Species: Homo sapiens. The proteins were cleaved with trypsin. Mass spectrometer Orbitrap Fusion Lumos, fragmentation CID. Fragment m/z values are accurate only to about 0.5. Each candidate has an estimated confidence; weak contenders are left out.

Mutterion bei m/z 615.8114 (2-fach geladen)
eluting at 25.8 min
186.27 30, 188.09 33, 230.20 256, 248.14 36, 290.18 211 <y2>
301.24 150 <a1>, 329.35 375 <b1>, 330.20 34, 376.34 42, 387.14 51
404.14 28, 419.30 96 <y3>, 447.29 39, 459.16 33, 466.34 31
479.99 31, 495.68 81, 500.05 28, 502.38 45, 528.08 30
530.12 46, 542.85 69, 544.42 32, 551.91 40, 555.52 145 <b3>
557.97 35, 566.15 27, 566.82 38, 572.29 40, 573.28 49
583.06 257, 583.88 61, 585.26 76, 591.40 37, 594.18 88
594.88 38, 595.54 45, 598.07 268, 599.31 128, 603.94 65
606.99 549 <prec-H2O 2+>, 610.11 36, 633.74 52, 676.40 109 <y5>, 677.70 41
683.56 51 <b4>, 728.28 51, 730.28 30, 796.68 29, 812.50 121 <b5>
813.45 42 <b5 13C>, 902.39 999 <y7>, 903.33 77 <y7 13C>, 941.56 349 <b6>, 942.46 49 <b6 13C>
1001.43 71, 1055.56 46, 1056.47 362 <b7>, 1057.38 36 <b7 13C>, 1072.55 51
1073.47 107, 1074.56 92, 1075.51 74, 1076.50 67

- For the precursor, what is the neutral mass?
  With 1.00728 as the proton mass, (m/z − 1.00728) × 2 = 1229.608 Da.

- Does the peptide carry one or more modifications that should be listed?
  Yes. The peptide carries the following: a TMT 6/10/11-plex tag on the N-terminus.

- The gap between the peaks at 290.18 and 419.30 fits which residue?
  With a residue mass of 129.04, glutamate (E) matches the gap of 129.12.

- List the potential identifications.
  [TMT6plex]-VPEQEEDR
Confidence in the match: 0.98
Lower-ranked matches: -

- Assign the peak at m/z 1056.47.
  m/z 1056.47 is labelled b7, which refers to the first 7 residues (VPEQEED), charge 1+.

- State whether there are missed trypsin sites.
  Zero missed sites.

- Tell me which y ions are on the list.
  y2, y3, y5 and y7.

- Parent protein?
  Tetratricopeptide repeat protein 7A (TTC7A, Q9ULT0), residues 365 to 372.